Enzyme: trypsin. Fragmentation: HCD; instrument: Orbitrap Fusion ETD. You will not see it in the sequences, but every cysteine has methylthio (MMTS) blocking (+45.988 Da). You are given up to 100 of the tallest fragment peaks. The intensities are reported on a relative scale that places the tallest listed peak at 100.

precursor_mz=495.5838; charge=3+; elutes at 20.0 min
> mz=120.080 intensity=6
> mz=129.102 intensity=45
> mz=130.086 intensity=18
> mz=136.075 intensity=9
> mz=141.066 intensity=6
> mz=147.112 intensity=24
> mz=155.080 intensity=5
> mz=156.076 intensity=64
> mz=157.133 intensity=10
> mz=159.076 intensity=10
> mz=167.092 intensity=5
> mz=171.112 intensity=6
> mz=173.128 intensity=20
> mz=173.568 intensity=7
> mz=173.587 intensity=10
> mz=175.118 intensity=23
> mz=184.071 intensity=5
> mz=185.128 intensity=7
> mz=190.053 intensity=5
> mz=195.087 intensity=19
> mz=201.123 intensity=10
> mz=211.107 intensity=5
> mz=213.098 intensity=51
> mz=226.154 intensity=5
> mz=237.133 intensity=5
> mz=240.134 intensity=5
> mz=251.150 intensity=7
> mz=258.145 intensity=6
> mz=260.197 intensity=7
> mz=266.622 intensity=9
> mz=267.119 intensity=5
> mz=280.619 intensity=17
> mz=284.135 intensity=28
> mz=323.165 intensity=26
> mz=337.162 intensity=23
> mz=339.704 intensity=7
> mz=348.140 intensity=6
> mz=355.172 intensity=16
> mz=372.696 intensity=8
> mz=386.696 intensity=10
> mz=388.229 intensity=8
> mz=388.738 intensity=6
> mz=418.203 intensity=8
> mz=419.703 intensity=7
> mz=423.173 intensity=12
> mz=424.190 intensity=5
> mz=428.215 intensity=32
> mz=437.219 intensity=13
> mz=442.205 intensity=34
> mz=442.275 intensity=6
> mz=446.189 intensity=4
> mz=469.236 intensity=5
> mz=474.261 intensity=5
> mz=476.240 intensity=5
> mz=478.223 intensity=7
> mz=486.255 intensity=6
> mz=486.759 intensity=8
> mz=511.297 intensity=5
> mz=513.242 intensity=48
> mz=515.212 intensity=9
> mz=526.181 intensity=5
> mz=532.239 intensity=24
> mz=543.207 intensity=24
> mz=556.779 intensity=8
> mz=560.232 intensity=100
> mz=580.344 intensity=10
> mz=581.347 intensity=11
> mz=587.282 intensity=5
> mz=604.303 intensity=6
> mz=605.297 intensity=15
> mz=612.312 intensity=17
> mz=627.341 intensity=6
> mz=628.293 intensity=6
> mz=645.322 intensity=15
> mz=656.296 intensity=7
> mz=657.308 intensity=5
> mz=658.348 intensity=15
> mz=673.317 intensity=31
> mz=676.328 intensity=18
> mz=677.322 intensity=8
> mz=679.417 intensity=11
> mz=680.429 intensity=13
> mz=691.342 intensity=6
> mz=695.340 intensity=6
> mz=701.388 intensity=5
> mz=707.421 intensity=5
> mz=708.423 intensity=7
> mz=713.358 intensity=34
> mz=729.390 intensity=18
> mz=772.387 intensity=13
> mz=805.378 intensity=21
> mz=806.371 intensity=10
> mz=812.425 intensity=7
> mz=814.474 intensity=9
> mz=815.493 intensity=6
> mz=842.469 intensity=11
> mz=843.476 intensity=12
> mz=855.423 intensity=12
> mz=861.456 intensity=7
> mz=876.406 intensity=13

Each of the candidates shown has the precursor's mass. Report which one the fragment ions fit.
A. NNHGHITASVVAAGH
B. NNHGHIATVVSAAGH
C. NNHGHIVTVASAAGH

Answer: C

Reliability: very strong, 99%
Fragment ions:
ion	m/z
int AS-H2O	141.066
y1	156.076
int AS	159.076
int VA	171.112
int VT-CO	173.128
y2-H2O	195.087
int VT	201.123
y2	213.098
int VAS-H2O	240.134
int HI	251.150
int VAS	258.145
b5(2+)	280.619
y3	284.135
b6(2+)	337.162
b3-H2O	348.140
y4	355.172
b7(2+)	386.696
b4	423.173
y5-H2O	424.190
b8-H2O(2+)	428.215
b8(2+)	437.219
y5	442.205
int NHGH	446.189
b9(2+)	486.759
y6	513.242
a5	532.239
b5-NH3	543.207
b11-H2O(2+)	556.779
b5	560.232
y7	612.312
a6	645.322
b6-NH3	656.296
b6	673.317
y8-H2O	695.340
y8	713.358
b7	772.387
y9	812.425
b8-H2O	855.423